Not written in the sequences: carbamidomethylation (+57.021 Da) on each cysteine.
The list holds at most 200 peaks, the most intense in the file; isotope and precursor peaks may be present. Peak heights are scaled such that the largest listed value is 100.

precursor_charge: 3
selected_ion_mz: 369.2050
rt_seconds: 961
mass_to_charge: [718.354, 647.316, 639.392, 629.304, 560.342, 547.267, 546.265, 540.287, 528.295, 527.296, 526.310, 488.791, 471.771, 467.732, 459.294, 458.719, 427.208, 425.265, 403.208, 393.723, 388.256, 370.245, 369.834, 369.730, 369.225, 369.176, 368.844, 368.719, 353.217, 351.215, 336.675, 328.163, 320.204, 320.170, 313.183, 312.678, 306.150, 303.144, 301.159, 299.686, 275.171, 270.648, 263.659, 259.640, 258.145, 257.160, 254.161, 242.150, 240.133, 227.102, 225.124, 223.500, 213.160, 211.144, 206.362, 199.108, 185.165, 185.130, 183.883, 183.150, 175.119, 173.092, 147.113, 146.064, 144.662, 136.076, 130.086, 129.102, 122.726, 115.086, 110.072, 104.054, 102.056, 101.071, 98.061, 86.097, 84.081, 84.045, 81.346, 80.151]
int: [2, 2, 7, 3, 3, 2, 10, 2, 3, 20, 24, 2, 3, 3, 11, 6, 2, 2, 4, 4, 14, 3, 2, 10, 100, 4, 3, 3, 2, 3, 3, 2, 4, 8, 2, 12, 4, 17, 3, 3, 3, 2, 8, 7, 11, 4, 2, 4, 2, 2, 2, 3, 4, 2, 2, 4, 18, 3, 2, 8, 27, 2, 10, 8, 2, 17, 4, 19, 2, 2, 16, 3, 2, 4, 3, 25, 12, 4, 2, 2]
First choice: YRPETALQK
How sure: 99%
Elemental formula: C49H80N14O15
Error: +0.4 ppm
From protein: 60S ribosomal protein L7a (PSYICH_LOCUS13198, A0A9P0D8N5)
Location: 104-112
Taxon: Psylliodes chrysocephalus
Marked peaks: [(84.045, "immonium E-H2O"), (84.081, "immonium K-NH3"), (86.097, "immonium L/I"), (101.071, "immonium Q"), (102.056, "immonium E"), (129.102, "y1-H2O"), (130.086, "y1-NH3"), (136.076, "immonium Y"), (147.113, "y1"), (257.160, "y2-H2O"), (258.145, "y2-NH3"), (275.171, "y2"), (303.144, "b2-NH3"), (320.170, "b2"), (336.675, "y6-NH3++"), (370.245, "y3-H2O"), (388.256, "y3"), (393.723, "y7++"), (459.294, "y4"), (471.771, "y8++"), (546.265, "b4"), (547.267, "b4 isotope"), (560.342, "y5"), (629.304, "b5-H2O"), (647.316, "b5"), (718.354, "b6")]

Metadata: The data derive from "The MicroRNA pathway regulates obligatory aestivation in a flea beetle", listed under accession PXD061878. The biological source of the sample is Psylliodes chrysocephalus. Sample details: material: whole body, adult females (pool of 4). Protease: trypsin. Instrument used: Q Exactive. Fragmentation used: HCD.